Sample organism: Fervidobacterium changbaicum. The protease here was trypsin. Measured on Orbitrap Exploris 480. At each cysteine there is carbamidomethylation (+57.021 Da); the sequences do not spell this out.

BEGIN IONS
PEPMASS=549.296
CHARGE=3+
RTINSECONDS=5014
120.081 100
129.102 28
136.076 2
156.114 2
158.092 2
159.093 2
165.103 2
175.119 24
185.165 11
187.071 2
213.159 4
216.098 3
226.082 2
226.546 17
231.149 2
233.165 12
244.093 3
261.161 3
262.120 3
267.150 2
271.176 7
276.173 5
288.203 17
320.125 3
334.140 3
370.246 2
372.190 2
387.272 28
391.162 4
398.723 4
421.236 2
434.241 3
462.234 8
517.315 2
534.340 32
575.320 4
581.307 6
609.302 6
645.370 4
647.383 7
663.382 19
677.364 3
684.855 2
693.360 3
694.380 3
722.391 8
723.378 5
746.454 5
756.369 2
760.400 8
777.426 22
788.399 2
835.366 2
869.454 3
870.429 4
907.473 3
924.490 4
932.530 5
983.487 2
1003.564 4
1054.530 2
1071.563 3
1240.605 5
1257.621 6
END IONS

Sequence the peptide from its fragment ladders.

Since the precursor at m/z 549.296 has charge 3+, its neutral mass is 1644.866 Da.

y series, read from the C-terminus, starting from water plus a proton (19.018):
y1 175.119: +156.101 = R
y2 288.203: +113.084 = L/I
y3 387.272: +99.069 = V
y4 534.340: +147.068 = F
y5 663.382: +129.042 = E
y6 777.426: +114.044 = N
y7 924.490: +147.064 = F
y8 1071.563: +147.073 = F
y10 1257.621: +186.058 = perhaps A + D, or E + G (order unknown)
From: last y ion; to: whole peptide (MH+); difference: 388.25 = a stretch of undetermined residues

b series, N-terminal residue first, counted from a proton (1.007):
b2 261.161: +260.154 = perhaps F + L/I (order unknown)
b 575.320: +314.159 = perhaps K + W (order unknown)
b 722.391: +147.071 = F
b 869.454: +147.063 = F

Across the two ladders, b 261.161 to the complement of y 1257.621: 128.10 = K

These steps get as far as [gap 260.154]K[gap 186.058]FFNEFVLR, leaving the gaps open. I and L are not distinguished.

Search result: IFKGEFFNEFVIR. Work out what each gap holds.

260.154 Da is IF, whose residues add up to 260.152.
186.058 Da is GE, whose residues add up to 186.064.
Its calculated mass is 1644.866 Da, and the precursor gives 1644.866.

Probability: 0.99
Peak assignments: 120.081 (immonium F) | 158.092 (y1-NH3) | 175.119 (y1) | 185.165 (int VI-CO) | 187.071 (int GE) | 213.159 (int VI) | 216.098 (int NE-CO) | 226.082 (int NE-H2O) | 233.165 (a2) | 244.093 (int NE) | 261.161 (b2) | 262.120 (int FN) | 271.176 (y2-NH3) | 276.173 (int FK) | 288.203 (y2) | 334.140 (int GEF) | 370.246 (y3-NH3) | 387.272 (y3) | 391.162 (int FNE) | 462.234 (int FKGE) | 517.315 (y4-NH3) | 534.340 (y4) | 575.320 (b5) | 645.370 (y5-H2O) | 663.382 (y5) | 684.855 (y11-NH3²⁺) | 693.360 (y11²⁺) | 722.391 (b6) | 760.400 (y6-NH3) | 777.426 (y6) | 869.454 (b7) | 907.473 (y7-NH3) | 924.490 (y7) | 1054.530 (y8-NH3) | 1071.563 (y8) | 1240.605 (y10-NH3) | 1257.621 (y10)